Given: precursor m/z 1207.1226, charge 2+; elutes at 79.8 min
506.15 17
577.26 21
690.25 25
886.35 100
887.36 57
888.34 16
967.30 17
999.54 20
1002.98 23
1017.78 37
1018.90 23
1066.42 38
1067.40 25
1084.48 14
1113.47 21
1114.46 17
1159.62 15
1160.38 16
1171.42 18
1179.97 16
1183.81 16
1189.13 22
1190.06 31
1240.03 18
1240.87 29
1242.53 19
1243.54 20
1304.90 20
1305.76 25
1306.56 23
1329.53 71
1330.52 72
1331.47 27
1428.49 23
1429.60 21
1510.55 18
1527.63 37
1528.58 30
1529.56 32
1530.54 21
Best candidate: AVGEDILDATVSENLPVLATEEK 90%
Modifications: none
Chemical formula: C104H173N25O40
Precursor mass error: +1.4 ppm
Intensity explained: 66%
Measured neutral mass: 2412.231 Da
Order taken from the database: A1-A9, P16-V17, T20-K23
Matched peaks: 506.15: y4, 577.26: y5, 690.25: y6, 886.35: y8, 887.36: y8 13C, 967.30: b10-H2O, 999.54: y9, 1066.42: b11-H2O, 1067.40: b11-H2O 13C, 1084.48: b11, 1113.47: y10, 1114.46: y10 13C, 1171.42: b12, 1242.53: y11, 1329.53: y12, 1330.52: y12 13C, 1428.49: y13, 1429.60: y13 13C, 1510.55: b15-NH3, 1527.63: b15, 1528.58: b15 13C, 1529.56: y14, 1530.54: y14 13C

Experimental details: Protease: trypsin. Which fragmentation method? CID. The fragment scans are low resolution (about ±0.5 m/z).